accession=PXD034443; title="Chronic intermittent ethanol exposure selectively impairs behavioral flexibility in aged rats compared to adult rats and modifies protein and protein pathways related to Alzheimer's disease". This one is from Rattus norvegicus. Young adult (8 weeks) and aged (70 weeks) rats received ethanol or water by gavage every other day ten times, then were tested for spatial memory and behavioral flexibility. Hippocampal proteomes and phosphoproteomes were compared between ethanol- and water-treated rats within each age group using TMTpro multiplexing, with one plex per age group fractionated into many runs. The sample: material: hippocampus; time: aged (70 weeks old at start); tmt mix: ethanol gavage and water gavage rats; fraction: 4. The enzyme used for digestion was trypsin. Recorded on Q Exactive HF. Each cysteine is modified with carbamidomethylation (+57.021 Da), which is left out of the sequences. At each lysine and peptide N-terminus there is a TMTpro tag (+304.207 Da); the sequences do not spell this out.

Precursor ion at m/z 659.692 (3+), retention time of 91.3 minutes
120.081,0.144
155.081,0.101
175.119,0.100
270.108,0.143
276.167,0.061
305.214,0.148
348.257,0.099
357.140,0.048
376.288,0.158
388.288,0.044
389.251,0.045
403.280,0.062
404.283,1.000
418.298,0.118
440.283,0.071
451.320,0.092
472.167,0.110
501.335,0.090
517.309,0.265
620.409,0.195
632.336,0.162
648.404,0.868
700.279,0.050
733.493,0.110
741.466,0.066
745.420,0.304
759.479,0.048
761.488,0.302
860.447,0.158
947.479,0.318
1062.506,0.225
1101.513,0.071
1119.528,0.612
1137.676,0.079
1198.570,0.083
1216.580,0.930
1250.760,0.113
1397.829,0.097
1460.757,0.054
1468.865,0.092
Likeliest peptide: VPFLPGDSDLDQLTR
Match probability: 0.99
Modified residues: only the fixed ones
Chemical formula: C82[13C]7H142N20[15N]2O28
Calculated mass: 1976.0539 Da
Share of listed intensity explained: 87%
Bonds covered: 14 of 14
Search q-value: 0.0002
Species: Rattus norvegicus
Observed mass: 1976.054 Da
Annotation: 120.081 F immonium | 155.081 internal-PG | 175.119 y1 | 270.108 internal-PGD | 276.167 y2 | 305.214 whole tag | 357.140 internal-PGDS | 376.288 a1 | 389.251 y3 | 404.283 b1 | 472.167 internal-PGDSD | 501.335 b2 | 517.309 y4 | 620.409 a3 | 632.336 y5 | 648.404 b3 | 733.493 a4 | 745.420 y6 | 761.488 b4 | 860.447 y7 | 947.479 y8 | 1062.506 y9 | 1101.513 y10-18 | 1119.528 y10 | 1198.570 y11-18 | 1216.580 y11 | 1460.757 b11